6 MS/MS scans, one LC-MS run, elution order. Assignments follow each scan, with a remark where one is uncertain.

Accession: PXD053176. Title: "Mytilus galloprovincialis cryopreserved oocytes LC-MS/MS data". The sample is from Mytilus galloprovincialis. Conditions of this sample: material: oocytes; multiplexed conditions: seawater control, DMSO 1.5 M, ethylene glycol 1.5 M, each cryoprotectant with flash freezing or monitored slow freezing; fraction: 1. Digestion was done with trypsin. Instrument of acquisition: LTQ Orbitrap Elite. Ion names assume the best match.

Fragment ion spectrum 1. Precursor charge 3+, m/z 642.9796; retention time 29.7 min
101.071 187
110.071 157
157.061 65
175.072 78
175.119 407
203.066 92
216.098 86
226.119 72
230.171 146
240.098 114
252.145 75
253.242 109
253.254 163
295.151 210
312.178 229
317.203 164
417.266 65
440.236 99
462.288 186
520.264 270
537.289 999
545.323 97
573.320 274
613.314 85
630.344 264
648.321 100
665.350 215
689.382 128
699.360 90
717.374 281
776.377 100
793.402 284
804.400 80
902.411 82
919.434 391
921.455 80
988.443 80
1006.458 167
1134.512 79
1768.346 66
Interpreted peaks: y1+ (175.119); y2+ (312.178); y3+ (440.236); y4+ (537.289); y5+ (665.350); y6+ (793.402); y7+ (921.455); b1+ (317.203); b3+ (573.320); b4+ (630.344); b5+ (717.374); b6+ (804.400); b7+ (919.434); b8+ (1006.458); b9+ (1134.512); y2-NH3+ (295.151); y4-NH3+ (520.264); y5-NH3+ (648.321); y6-NH3+ (776.377); b4-NH3+ (613.314); b5-H2O+ (699.360); b7-NH3+ (902.411); b8-H2O+ (988.443); a2+ (417.266); a3+ (545.323); a5+ (689.382); int SS-H2O (157.061); int SS (175.072); int SD (203.066); int SQ (216.098); int QP (226.119); imm(Q) (101.071); imm(H) (110.071); tag ion (230.171)
Best candidate: (+229.16)-SQQGSSDSQQQPQHR
Est. probability: 0.99
Molecular formula: C73[13C]4H124N27[15N]O30; Monoisotopic mass: 1925.9143 Da; Protein: Vitellogenin (MGAL_10B083961, A0A8B6F3S5); Residues whose order the peaks leave open: none

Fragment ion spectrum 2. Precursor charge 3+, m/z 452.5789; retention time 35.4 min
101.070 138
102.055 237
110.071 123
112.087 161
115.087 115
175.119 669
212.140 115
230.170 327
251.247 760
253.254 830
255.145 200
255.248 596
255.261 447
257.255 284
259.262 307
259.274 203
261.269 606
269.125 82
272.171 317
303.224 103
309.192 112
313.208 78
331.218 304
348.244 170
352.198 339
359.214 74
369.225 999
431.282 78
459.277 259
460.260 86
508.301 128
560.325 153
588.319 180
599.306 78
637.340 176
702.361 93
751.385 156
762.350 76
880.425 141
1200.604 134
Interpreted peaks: y1+ (175.119); y2+ (272.171); y3+ (369.225); b1+ (331.218); b2+ (459.277); b3+ (588.319); b4+ (702.361); y2-NH3+ (255.145); y3-NH3+ (352.198); y4-NH3+ (508.301); y5-NH3+ (637.340); y6-NH3+ (751.385); y7-NH3+ (880.425); a1+ (303.224); a2+ (431.282); a3+ (560.325); imm(Q) (101.070); imm(E) (102.055); imm(R-NH3) (112.087); tag ion (230.170)
Best candidate: (+229.16)-TQQ(+0.98)NERPPR
Est. probability: 0.95
Molecular formula: C53[13C]4H95N18[15N]O19; Monoisotopic mass: 1354.7156 Da; Protein: Plasminogen activator inhibitor 1 RNA-binding protein (MGAL_10B089879, A0A8B6ER32); Residues whose order the peaks leave open: E5-R6

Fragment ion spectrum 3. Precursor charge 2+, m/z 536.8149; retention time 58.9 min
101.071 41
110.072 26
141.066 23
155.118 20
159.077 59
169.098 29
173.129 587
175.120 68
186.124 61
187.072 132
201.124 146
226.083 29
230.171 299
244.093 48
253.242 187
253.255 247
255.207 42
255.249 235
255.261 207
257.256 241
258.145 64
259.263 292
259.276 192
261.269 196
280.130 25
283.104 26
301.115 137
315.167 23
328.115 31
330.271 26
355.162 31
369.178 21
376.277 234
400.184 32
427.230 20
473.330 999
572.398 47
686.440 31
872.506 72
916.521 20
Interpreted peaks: y1+ (376.277); y2+ (473.330); y3+ (572.398); y4+ (686.440); y6+ (872.506); b2+ (201.124); b3+ (258.145); b4-H2O+ (369.178); a2+ (173.129); int GE-CO (159.077); int GE (187.072); int EN-H2O (226.083); int EN (244.093); int GEN-H2O (283.104); int GEN (301.115); int VGEN (400.184); tag ion (230.171)
Best candidate: TVGENVPK(+229.16)
Est. probability: 0.99
Molecular formula: C44[13C]4H82N11[15N]O15; Monoisotopic mass: 1071.6127 Da; Protein: Uncharacterized protein (MGAL_10B064782, A0A8B6HDP9); Residues whose order the peaks leave open: T1-V2

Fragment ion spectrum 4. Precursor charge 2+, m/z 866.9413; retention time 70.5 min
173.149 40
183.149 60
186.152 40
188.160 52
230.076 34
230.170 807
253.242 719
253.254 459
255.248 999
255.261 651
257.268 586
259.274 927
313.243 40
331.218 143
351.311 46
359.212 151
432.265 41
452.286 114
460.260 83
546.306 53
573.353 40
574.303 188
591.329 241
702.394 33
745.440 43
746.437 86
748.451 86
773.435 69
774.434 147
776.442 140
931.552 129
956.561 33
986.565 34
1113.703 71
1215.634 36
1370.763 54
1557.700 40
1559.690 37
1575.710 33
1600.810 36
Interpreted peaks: b1+ (359.212); b2+ (460.260); b3+ (574.303); b4+ (931.552); b8+ (1370.763); b10+ (1600.810); y2-H2O+ (230.076); a1+ (331.218); a2+ (432.265); a3+ (546.306); tag ion (230.170)
Best candidate: (+229.16)-ETNK(+229.16)PLNN(+0.98)DDN
Est. probability: 0.45
Not ruled out: (+229.16)-ETNK(+229.16)PLN(+0.98)NDDN, probability 0.25

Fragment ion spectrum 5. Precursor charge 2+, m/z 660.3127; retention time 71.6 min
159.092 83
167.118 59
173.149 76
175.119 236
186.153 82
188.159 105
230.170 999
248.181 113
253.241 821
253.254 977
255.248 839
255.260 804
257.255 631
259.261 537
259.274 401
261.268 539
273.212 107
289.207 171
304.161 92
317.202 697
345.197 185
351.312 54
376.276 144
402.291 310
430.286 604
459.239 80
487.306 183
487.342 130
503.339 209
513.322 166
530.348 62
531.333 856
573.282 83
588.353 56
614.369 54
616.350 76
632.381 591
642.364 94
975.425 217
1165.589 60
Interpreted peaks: y1+ (175.119); y2+ (304.161); y8+ (975.425); b1+ (345.197); b2+ (459.239); b3+ (573.282); a1+ (317.202); imm(W) (159.092); tag ion (230.170)
Best candidate: (+229.16)-N(+0.98)NNWAGEER
Est. probability: 0.65

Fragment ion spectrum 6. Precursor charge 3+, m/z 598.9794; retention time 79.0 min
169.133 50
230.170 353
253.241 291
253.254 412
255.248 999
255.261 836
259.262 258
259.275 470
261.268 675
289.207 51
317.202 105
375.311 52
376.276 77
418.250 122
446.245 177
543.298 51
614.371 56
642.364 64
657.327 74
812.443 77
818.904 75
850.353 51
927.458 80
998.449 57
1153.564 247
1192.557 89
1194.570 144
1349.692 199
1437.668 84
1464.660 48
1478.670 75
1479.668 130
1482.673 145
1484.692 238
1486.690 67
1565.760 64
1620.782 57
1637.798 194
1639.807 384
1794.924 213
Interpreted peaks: y1+ (376.276); y9+ (1153.564); y11+ (1349.692); b1+ (317.202); b2+ (446.245); b3+ (543.298); b4+ (642.364); a1+ (289.207); a2+ (418.250); a4+ (614.371); parent+ (1794.924); tag ion (230.170)
Best candidate: (+229.16)-SEPVPEDNSGGVK(+229.16) plus a sodium ion in place of a proton (+21.982 Da), site not determined
Est. probability: 0.40